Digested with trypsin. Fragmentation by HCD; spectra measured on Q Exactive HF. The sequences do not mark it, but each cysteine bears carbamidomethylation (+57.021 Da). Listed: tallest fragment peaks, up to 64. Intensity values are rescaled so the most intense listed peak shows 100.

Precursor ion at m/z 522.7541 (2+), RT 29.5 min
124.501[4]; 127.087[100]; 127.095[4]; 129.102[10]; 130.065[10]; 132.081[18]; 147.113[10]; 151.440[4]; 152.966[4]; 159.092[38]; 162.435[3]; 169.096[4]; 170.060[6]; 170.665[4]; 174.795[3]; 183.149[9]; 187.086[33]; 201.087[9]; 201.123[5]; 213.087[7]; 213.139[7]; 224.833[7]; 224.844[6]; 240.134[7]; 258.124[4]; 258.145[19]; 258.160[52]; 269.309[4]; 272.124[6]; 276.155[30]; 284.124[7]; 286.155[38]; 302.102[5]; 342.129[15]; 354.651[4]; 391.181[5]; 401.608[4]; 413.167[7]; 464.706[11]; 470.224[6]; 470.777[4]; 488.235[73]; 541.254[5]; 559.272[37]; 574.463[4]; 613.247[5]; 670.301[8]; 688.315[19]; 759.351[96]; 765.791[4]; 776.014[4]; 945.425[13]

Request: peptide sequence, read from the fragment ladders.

Since the precursor at m/z 522.7541 has charge 2+, its neutral mass is 1043.494 Da.

y series, C-terminal end first, starting from the mass of water plus a proton (19.018):
y1 147.113: +128.095 = K
y2 276.155: +129.042 = E
y3 391.181: +115.026 = D
y4 488.235: +97.054 = P
y5 559.272: +71.037 = A
y6 688.315: +129.043 = E
y7 759.351: +71.036 = A
y8 945.425: +186.074 = W
Subtracting the last y ion from MH+: 99.08 = V

The peptide matched here is VWAEAPDEK; its mass is calculated as 1043.492 Da.

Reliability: 0.99
Marked peaks:
| m/z | ion |
|---|---|
| 129.102 | y1-H2O+ |
| 147.113 | y1+ |
| 159.092 | imm(W) |
| 169.096 | internal AP |
| 201.087 | internal AE |
| 213.087 | internal PD |
| 258.124 | internal WA |
| 258.145 | y2-H2O+ |
| 258.160 | a2+ |
| 272.124 | internal AEA |
| 276.155 | y2+ |
| 284.124 | internal APD |
| 286.155 | b2+ |
| 342.129 | internal PDE |
| 391.181 | y3+ |
| 413.167 | internal EAPD |
| 464.706 | y8-NH3++ |
| 470.224 | y4-H2O+ |
| 488.235 | y4+ |
| 559.272 | y5+ |
| 670.301 | y6-H2O+ |
| 688.315 | y6+ |
| 759.351 | y7+ |
| 945.425 | y8+ |